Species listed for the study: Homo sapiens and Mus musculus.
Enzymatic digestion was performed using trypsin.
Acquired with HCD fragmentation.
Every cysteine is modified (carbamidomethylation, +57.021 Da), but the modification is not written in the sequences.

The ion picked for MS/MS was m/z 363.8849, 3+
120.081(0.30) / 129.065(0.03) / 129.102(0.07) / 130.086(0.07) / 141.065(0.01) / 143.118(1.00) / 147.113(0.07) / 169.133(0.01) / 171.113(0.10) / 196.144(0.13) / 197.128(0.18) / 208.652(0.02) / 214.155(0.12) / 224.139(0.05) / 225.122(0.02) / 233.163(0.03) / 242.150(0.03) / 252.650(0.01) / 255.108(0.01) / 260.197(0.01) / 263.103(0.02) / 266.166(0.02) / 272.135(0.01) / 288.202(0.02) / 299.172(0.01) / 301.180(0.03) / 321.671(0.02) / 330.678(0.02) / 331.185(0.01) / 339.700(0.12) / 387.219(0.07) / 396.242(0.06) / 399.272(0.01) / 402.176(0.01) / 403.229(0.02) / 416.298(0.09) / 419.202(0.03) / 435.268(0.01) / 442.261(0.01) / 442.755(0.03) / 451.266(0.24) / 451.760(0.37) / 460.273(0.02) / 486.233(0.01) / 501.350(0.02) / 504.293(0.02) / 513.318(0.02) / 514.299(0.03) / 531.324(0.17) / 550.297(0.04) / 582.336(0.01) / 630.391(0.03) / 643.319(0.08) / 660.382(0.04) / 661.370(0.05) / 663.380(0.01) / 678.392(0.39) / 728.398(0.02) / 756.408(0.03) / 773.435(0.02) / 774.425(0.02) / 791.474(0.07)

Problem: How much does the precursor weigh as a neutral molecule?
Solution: The calculation (m/z − 1.00728) × 3 returns 1088.633 Da.

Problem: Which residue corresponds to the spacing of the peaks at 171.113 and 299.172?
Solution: Difference 128.059, in line with glutamine (Q) (residue mass 128.059).

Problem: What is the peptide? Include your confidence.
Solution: GIQLFDRIK (0.99)

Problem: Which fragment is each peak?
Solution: y(1) at 147.113 | y(2) at 260.197 | y(3) at 416.298 | y(3)^2+ at 208.652 | y(4) at 531.324 | y(4)^2+ at 266.166 | y(5) at 678.392 | y(5)^2+ at 339.700 | y(6) at 791.474 | y(6)^2+ at 396.242 | y(7)^2+ at 460.273 | b(2) at 171.113 | b(3) at 299.172 | y(1)-H2O at 129.102 | y(1)-NH3 at 130.086 | y(3)-NH3 at 399.272 | y(4)-H2O at 513.318 | y(4)-NH3 at 514.299 | y(5)-H2O at 660.382 | y(5)-NH3 at 661.370 | y(5)-NH3^2+ at 331.185 | y(7)-H2O^2+ at 451.266 | y(7)-NH3^2+ at 451.760 | a(2) at 143.118 | IQ-CO internal at 214.155 | IQ internal at 242.150 | FD internal at 263.103 | DR internal at 272.135 | FDR internal at 419.202 | imm F at 120.081

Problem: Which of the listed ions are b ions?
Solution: b2 and b3.

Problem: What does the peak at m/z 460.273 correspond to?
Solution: The annotation at m/z 460.273 is y(7)^2+, which stands for the last 7 residues (QLFDRIK), charge 2+.

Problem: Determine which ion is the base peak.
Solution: m/z 143.118 is a(2): the first 2 residues (GI), charge 1+, minus CO.